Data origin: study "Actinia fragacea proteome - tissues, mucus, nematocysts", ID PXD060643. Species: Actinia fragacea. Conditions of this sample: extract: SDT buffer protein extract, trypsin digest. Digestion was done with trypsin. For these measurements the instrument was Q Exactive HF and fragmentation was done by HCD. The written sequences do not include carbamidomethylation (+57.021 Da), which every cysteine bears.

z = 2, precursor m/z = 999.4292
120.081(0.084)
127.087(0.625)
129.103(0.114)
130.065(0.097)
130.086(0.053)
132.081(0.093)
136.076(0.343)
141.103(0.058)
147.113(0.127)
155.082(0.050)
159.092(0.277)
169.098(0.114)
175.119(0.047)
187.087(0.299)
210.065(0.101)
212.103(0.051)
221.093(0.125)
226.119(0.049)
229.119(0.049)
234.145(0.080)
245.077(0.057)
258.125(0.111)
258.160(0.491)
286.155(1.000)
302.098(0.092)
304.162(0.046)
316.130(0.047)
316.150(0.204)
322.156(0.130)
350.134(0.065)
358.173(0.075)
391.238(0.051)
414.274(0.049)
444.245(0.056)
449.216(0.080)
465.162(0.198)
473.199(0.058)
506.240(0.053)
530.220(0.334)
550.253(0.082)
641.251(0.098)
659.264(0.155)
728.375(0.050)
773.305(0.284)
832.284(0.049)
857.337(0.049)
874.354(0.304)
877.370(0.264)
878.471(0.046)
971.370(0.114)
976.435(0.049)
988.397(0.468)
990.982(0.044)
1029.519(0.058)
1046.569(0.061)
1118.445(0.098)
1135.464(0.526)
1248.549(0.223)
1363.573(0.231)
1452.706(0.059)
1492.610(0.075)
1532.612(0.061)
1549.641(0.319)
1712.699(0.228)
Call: VWYGEDLFNTNEGDN[Ammonia-loss]GGK
Assignment confidence: 65%
Other candidates: other, 35%
Marked peaks:
120.081  Imm-F
129.103  y1-H2O
130.086  y1-NH3
136.076  Imm-Y
147.113  y1
159.092  Imm-W
221.093  internal YG
229.119  internal DL
245.077  internal ED
258.160  a2
286.155  b2
302.098  internal GED
350.134  internal YGE
358.173  y4
449.216  b3
465.162  internal YGED
473.199  y5
506.240  b4
530.220  y6
641.251  y7-H2O
659.264  y7
773.305  y8
874.354  y9
971.370  y10-NH3
988.397  y10
1118.445  y11-NH3
1135.464  y11
1248.549  y12
1363.573  y13
1492.610  y14
1532.612  y15-NH3
1549.641  y15
1712.699  y16